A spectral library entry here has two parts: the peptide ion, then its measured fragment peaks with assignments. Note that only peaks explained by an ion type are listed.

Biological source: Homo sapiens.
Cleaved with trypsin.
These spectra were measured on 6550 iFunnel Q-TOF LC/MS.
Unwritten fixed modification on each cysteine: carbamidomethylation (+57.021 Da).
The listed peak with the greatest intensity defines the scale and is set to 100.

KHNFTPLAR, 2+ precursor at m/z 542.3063
110.070 : 6.4 (immonium H), 175.116 : 6.0 (y1), 266.160 : 22.4 (b2), 469.261 : 15.5 (y8-H2O(2+)), 469.750 : 8.8 (y8-NH3(2+)),
478.259 : 100.0 (y8(2+)), 533.788 : 11.4 (prec-NH3(2+)), 557.338 : 9.2 (y5), 704.409 : 13.1 (y6), 818.448 : 5.1 (y7),
955.498 : 7.1 (y8)
Estimated confidence: 99%